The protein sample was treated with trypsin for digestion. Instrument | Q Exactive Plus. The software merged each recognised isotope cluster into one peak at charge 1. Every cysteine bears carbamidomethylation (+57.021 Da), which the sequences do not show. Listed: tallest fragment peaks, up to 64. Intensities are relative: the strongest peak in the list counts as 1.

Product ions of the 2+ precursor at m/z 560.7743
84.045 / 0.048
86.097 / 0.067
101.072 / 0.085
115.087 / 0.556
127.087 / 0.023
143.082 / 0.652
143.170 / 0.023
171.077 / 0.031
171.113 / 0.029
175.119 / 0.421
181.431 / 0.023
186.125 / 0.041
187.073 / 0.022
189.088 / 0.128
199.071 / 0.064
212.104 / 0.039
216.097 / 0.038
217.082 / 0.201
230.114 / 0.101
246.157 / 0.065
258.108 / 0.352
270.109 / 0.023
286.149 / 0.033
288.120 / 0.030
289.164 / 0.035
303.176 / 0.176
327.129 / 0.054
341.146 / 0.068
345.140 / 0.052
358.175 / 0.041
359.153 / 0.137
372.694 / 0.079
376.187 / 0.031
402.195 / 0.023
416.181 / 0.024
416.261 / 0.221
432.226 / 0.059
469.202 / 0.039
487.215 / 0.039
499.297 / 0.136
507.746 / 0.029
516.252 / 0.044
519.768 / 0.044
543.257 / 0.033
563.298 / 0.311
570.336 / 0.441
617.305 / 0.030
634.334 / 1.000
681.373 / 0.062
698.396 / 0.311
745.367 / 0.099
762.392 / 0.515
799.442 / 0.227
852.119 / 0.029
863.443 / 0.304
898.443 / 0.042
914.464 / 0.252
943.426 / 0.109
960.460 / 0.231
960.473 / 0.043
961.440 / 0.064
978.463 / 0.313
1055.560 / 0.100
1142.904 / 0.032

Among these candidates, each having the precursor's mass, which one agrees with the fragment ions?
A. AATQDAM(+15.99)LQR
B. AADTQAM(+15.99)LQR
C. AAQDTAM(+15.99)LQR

Selected: B, AADTQAM(+15.99)LQR. Matched b and y ions by option: 8 for A, 13 for B and 8 for C.

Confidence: confident, 99%
What each peak is:
175.119	y1 +R
303.176	y2 +Q
416.261	y3 +L
563.298	y4 +M(+15.99)
634.334	y5 +A
762.392	y6 +Q
863.443	y7 +T
432.226	y7^2+
978.463	y8 +D
143.082	b2 +AA
258.108	b3 +D
359.153	b4 +T
487.215	b5 +Q
286.149	y2-NH3
499.297	y4-CH4SO
570.336	y5-CH4SO
617.305	y5-NH3
698.396	y6-CH4SO
745.367	y6-NH3
799.442	y7-CH4SO
914.464	y8-CH4SO
960.460	y8-H2O
961.440	y8-NH3
516.252	y9-H2O^2+
341.146	b4-H2O
469.202	b5-H2O
115.087	a2
230.114	a3
187.073	internal AD
189.088	internal DT-CO
199.071	internal DT-H2O
217.082	internal DT
270.109	internal ADT-H2O
288.120	internal ADT
327.129	internal DTQ-H2O
345.140	internal DTQ
416.181	internal ADTQ
84.045	Q-NH3 immonium
86.097	L/I immonium
101.072	Q immonium